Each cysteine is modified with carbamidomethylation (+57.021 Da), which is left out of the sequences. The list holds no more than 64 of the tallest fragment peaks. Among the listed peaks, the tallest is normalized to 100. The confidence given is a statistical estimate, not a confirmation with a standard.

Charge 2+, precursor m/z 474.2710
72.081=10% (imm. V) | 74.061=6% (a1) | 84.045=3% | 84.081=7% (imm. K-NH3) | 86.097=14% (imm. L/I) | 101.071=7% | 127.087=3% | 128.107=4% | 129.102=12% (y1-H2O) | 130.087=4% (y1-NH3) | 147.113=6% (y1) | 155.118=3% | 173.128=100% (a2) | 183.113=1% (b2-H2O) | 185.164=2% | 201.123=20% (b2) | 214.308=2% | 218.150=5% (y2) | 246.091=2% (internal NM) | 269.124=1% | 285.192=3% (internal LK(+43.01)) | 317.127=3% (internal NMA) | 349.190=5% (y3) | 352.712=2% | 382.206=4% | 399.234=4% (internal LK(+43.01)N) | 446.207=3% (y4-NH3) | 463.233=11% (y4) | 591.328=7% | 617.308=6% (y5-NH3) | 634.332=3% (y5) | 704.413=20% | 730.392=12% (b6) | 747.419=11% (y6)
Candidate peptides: {"TVLK(+43.01)NMAK": 0.85}
PTMs: carbamylation on K4 | Formula: C40H74N12O12S | Precursor mass error: +0.5 ppm | Bond coverage: 6 of 7 | Organism: Dreissena polymorpha | Measured neutral mass: 946.527 Da | Stretches of unproven order: T1-V2

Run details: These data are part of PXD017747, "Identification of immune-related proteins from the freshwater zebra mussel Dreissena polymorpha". organism=Dreissena polymorpha. The digestion used trypsin. Acquired on Q Exactive HF.